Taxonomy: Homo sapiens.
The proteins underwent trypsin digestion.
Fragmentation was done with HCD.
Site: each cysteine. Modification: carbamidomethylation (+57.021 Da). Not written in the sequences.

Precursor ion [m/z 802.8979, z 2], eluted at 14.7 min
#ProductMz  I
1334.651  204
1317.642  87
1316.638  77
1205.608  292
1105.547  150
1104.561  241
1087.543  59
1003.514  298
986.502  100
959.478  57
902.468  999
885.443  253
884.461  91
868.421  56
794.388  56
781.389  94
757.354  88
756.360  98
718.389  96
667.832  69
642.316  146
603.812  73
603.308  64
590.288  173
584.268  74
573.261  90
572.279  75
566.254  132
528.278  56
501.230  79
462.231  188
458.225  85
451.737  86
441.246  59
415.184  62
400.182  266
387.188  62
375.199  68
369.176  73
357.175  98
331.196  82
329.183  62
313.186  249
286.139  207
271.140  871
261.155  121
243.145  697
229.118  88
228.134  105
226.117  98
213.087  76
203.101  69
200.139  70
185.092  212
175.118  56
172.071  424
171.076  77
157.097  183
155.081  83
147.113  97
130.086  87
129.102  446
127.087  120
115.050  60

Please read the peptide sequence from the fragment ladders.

A precursor at m/z 802.8979 with charge 2+ means a neutral mass of 1603.781 Da.

y ions in order from the C-terminus, measured from water plus a proton (19.018):
y1 147.113: +128.095 = K
y2 261.155: +114.042 = N
y3 375.199: +114.044 = N
y4 462.231: +87.032 = S
y5 590.288: +128.057 = Q
y6 718.389: +128.101 = K
y8 902.468: +184.079 = a gap, perhaps P + S
y9 1003.514: +101.046 = T
y10 1104.561: +101.047 = T
y11 1205.608: +101.047 = T
y12 1334.651: +129.043 = E
What remains between the final y ion and the whole peptide (MH+)? 270.14 = a gap, perhaps N + R

The b ions, taken from the N-terminus, build up from a proton (1.007):
b ion 115.050: +114.043 = maybe N, or G + G
b ion 172.071: +57.021 = G
b ion 271.140: +99.069 = V
b ion 400.182: +129.042 = E
b ion 501.230: +101.048 = T

The steps fix [114.043]GVETTT[184.079]KQSNNK, where a mass stands for residues that they leave open.

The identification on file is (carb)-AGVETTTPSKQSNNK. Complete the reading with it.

Gap 114.043 -> (carb)-A (114.043)
Gap 184.079 -> PS (184.085)
Whole peptide: calculated 1603.780 Da, measured 1603.781.

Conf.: 99%
What each peak is:
mz,ion
147.113,y1
261.155,y2
375.199,y3
462.231,y4
590.288,y5
718.389,y6
902.468,y8
451.737,y8^2+
1003.514,y9
1104.561,y10
1205.608,y11
603.308,y11^2+
1334.651,y12
667.832,y12^2+
115.050,b1
172.071,b2
271.140,b3
400.182,b4
501.230,b5
572.279,b11^2+
129.102,y1-18
130.086,y1-17
573.261,y5-17
884.461,y8-18
885.443,y8-17
1087.543,y10-17
1316.638,y12-18
584.268,b6-18
243.145,a3
794.388,p-17^2+
157.097,int(GV)
185.092,int(PS)
203.101,int(TT)
229.118,int(VE)
286.139,int(GVE)
313.186,int(PSK)
387.188,int(GVET)
441.246,int(PSKQ)
528.278,int(PSKQS)
642.316,int(PSKQSN)
603.812,y11^2+ iso1
1317.642,y12-18 iso1